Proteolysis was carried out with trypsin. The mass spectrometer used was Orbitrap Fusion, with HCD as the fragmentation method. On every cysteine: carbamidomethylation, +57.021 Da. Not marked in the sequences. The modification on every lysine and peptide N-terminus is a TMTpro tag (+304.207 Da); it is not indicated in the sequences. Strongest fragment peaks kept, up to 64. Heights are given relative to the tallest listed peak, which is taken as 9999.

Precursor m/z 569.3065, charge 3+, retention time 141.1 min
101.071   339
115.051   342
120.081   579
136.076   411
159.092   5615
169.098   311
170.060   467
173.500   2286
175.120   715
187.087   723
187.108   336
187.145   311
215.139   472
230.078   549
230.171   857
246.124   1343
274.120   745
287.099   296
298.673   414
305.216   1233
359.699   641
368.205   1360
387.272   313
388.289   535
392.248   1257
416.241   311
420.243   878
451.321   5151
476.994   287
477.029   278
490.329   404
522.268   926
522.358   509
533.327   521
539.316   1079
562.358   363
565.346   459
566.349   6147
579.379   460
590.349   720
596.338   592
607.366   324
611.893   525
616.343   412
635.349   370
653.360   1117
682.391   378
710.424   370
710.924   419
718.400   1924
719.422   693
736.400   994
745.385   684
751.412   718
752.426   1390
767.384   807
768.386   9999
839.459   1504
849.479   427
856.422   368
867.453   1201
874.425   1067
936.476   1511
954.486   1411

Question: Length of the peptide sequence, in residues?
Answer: It has 10 residues.

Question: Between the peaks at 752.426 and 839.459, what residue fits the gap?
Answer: The peaks are 87.033 apart, matching serine (S) with residue mass 87.032.

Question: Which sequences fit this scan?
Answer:
* SFGGDVSWDK (confidence 99%)

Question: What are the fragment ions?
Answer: {"451.321": "y_1", "566.349": "y_2", "752.426": "y_3", "839.459": "y_4", "392.248": "b_1", "539.316": "b_2", "596.338": "b_3", "653.360": "b_4", "768.386": "b_5", "867.453": "b_6", "954.486": "b_7", "368.205": "y_3-NH3^2", "635.349": "b_4-H2O", "936.476": "b_7-H2O", "115.051": "internal-GG", "169.098": "internal-VS-H2O", "187.108": "internal-VS", "230.078": "internal-GGD", "246.124": "internal-SW-CO", "274.120": "internal-SW", "120.081": "imm(F)", "159.092": "imm(W)", "305.216": "whole tag"}

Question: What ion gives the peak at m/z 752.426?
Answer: m/z 752.426, ion y_3, the last 3 residues (WDK), charge 1+.

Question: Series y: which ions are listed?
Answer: y1, y2, y3 and y4.

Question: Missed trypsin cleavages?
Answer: None.

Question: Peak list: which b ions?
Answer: b1, b2, b3, b4, b5, b6 and b7.